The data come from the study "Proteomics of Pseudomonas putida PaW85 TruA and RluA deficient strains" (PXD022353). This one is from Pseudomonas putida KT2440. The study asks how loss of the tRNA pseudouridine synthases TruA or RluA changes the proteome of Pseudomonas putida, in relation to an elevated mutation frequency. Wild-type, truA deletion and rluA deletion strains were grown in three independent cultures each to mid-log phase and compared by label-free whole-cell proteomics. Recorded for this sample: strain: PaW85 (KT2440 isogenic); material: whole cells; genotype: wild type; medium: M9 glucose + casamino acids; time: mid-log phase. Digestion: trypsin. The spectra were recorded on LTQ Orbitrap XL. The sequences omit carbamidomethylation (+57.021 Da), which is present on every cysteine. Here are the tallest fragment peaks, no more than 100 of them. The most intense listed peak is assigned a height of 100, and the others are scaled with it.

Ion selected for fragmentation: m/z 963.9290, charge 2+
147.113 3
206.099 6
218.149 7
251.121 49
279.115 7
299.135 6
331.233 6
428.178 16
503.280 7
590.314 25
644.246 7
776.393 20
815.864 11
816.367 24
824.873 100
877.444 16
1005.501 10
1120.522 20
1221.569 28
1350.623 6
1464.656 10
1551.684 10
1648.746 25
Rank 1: MFPSNETDQTWSGDLAK, probability 0.99
Error: -1.6 ppm; Share of listed intensity explained: 99%; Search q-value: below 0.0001; Observed mass: 1925.843 Da; Stretches of unproven order: M1-F2, G13-D14
Explained peaks: 147.113 [y(1)]; 218.149 [y(2)]; 251.121 [a(2)]; 279.115 [b(2)]; 299.135 [int. PSN]; 331.233 [y(3)]; 428.178 [int. PSNE]; 503.280 [y(5)]; 590.314 [y(6)]; 644.246 [int. PSNETD]; 776.393 [y(7)]; 815.864 [y(15)-H2O^2]; 816.367 [y(15)-NH3^2]; 824.873 [y(15)^2]; 877.444 [y(8)]; 1005.501 [y(9)]; 1120.522 [y(10)]; 1221.569 [y(11)]; 1350.623 [y(12)]; 1464.656 [y(13)]; 1551.684 [y(14)]; 1648.746 [y(15)]